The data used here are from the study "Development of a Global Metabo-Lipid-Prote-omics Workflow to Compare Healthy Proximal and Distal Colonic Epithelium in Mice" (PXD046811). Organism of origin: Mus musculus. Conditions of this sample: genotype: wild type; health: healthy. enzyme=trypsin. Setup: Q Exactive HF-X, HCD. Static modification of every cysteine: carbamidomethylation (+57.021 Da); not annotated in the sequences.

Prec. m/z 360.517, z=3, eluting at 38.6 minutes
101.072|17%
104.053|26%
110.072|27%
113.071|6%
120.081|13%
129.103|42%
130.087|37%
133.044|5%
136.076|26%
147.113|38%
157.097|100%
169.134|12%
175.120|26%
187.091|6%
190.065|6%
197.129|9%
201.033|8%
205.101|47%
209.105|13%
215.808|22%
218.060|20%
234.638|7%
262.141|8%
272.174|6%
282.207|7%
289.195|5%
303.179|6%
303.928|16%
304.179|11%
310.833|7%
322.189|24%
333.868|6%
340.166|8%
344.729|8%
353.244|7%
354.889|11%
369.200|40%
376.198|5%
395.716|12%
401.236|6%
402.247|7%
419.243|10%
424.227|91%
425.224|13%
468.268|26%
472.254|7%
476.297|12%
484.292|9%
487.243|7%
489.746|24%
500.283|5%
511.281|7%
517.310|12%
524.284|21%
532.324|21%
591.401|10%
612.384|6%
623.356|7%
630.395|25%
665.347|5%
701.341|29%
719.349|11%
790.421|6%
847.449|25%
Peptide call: TMGCIRVDK, 99%
Chemical formula: C43H78N14O14S2
Calculated monoisotopic mass: 1078.5263 Da
Cleavages seen: 7 of 8
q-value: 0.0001
Precursor neutral mass: 1078.529 Da
Residues the ladder does not order: R6-V7
Fragment matches:
101.072|17% <n/a>
104.053|26% <imm. M>
110.072|27% <n/a>
113.071|6% <n/a>
120.081|13% <n/a>
129.103|42% <y1-H2O>
130.087|37% <y1-NH3>
133.044|5% <imm. C(cam)>
136.076|26% <n/a>
147.113|38% <y1>
157.097|100% <n/a>
169.134|12% <n/a>
175.120|26% <n/a>
187.091|6% <n/a>
190.065|6% <n/a>
197.129|9% <n/a>
201.033|8% <n/a>
205.101|47% <a2>
209.105|13% <n/a>
215.808|22% <n/a>
218.060|20% <n/a>
234.638|7% <n/a>
262.141|8% <y2>
272.174|6% <n/a>
282.207|7% <n/a>
289.195|5% <n/a>
303.179|6% <n/a>
303.928|16% <n/a>
304.179|11% <n/a>
310.833|7% <n/a>
322.189|24% <n/a>
333.868|6% <n/a>
340.166|8% <n/a>
344.729|8% <n/a>
353.244|7% <n/a>
354.889|11% <n/a>
369.200|40% <n/a>
376.198|5% <n/a>
395.716|12% <y6++>
401.236|6% <n/a>
402.247|7% <n/a>
419.243|10% <n/a>
424.227|91% <y7++>
425.224|13% <n/a>
468.268|26% <n/a>
472.254|7% <n/a>
476.297|12% <n/a>
484.292|9% <int IRVD>
487.243|7% <int GCIR>
489.746|24% <y8++>
500.283|5% <y4-NH3>
511.281|7% <n/a>
517.310|12% <y4>
524.284|21% <n/a>
532.324|21% <n/a>
591.401|10% <n/a>
612.384|6% <y5-H2O>
623.356|7% <n/a>
630.395|25% <y5>
665.347|5% <n/a>
701.341|29% <n/a>
719.349|11% <n/a>
790.421|6% <y6>
847.449|25% <y7>